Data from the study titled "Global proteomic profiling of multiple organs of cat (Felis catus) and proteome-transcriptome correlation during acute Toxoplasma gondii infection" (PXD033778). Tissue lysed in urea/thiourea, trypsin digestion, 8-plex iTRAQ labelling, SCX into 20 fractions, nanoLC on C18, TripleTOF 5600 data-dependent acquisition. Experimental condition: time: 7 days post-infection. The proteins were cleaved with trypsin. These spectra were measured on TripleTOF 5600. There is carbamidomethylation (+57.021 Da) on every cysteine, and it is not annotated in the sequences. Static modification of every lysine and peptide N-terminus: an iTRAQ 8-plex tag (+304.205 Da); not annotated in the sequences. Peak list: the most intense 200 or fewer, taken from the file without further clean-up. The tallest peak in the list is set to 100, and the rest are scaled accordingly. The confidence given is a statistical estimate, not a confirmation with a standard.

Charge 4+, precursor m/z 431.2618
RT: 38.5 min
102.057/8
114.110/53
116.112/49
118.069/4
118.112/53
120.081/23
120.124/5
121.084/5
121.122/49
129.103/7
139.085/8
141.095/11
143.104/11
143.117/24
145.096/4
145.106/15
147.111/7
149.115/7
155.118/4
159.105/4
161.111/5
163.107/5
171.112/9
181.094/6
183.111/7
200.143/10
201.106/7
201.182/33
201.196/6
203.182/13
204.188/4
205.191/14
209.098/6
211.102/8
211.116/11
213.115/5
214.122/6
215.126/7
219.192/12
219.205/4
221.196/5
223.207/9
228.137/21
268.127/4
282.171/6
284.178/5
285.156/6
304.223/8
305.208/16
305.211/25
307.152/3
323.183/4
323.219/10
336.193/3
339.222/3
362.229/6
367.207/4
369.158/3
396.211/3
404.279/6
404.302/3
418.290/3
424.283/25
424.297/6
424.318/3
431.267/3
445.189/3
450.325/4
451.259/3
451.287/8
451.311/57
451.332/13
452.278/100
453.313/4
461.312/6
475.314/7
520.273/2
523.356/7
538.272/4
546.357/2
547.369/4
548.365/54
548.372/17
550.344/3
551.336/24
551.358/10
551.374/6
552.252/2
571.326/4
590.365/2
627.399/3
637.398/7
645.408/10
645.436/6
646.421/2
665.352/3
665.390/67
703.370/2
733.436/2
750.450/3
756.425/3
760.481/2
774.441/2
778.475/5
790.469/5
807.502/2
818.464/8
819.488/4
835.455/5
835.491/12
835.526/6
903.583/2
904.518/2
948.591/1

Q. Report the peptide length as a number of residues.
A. The peptide is 10 residues long.

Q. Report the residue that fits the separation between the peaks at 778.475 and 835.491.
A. The match is glycine (G): gap 57.016, residue mass 57.021.

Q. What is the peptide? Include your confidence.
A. FVNLGIEPPK
How sure: 99%

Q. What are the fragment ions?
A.
reporter	114.110
reporter	116.112
reporter	118.112
reporter	121.122
internal NLG	285.156
whole tag	305.211
y3++	323.219
a1	424.283
p++++	431.267
y1	451.311
b1	452.278
a2	523.356
y2	548.372
b2	551.358
a3	637.398
y3	645.436
b3	665.390
b4	778.475
a5	807.502
b5-NH3	818.464
b5	835.491
b6	948.591

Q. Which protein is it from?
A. 26S proteasome regulatory subunit 7 (PSMC2, A0ABI7XUM1), residues 201 to 210.

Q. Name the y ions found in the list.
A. y1, y2 and y3.